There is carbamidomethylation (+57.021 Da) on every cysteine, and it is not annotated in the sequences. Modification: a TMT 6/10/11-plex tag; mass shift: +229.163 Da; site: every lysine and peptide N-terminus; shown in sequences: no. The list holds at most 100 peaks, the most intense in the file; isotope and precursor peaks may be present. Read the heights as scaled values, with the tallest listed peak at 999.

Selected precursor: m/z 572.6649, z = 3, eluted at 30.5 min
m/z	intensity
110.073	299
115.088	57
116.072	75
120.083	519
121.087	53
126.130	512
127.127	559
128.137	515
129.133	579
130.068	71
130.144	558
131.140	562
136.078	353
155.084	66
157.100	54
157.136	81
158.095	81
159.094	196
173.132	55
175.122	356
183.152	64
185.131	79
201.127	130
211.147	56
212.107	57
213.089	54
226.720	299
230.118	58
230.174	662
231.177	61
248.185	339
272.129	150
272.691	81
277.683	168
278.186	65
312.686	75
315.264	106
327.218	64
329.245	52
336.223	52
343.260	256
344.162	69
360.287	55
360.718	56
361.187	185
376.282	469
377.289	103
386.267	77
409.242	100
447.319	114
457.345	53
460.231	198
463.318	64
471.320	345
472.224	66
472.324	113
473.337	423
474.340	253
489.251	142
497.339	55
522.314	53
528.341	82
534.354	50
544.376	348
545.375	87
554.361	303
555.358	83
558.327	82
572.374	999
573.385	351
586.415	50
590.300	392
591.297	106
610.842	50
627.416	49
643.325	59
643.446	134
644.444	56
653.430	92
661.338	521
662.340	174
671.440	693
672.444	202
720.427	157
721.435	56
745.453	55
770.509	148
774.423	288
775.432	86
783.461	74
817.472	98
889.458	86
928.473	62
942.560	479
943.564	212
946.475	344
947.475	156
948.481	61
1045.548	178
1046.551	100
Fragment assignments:
126.130  reporter ion
127.127  reporter ion
128.137  reporter ion
129.133  reporter ion
130.144  reporter ion
131.140  reporter ion
157.100  VG internal
157.136  LA-CO internal
158.095  y1-NH3
173.132  TV-CO internal
175.122  y1
185.131  LA internal
201.127  TV internal
212.107  QT-H2O internal
230.118  QT internal
230.174  whole tag
231.177  whole tag isotope
272.129  VGD internal
315.264  a1
343.260  b1
344.162  y3-NH3
361.187  y3
471.320  b2
472.224  y4-NH3
472.324  b2 isotope
489.251  y4
544.376  a3
545.375  a3 isotope
554.361  b3-H2O
555.358  b3-H2O isotope
590.300  y5
591.297  y5 isotope
643.325  y6-H2O
643.446  a4
644.444  a4 isotope
653.430  b4-H2O
661.338  y6
662.340  y6 isotope
671.440  b4
672.444  b4 isotope
770.509  b5
774.423  y7
775.432  y7 isotope
889.458  y8
928.473  y9-H2O
942.560  b7
943.564  b7 isotope
946.475  y9
947.475  y9 isotope
948.481  y9 2nd isotope
1045.548  y10
1046.551  y10 isotope
Best candidate: IQTVVGDLATQGER 99%
Modifications: only the fixed ones; Elemental formula: C70[13C]4H127N20[15N]O25; Calculated mass: 1714.9417 Da; Precursor error: +18.2 ppm; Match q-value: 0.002; Order taken from the database: T3-V4, G12-E13

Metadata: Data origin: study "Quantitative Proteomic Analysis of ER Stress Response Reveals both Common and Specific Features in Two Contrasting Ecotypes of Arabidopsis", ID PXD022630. Source species: Arabidopsis thaliana. Sample details: material: whole seedlings. The digestion used trypsin. Spectra were acquired by HCD fragmentation; the instrument was Q Exactive.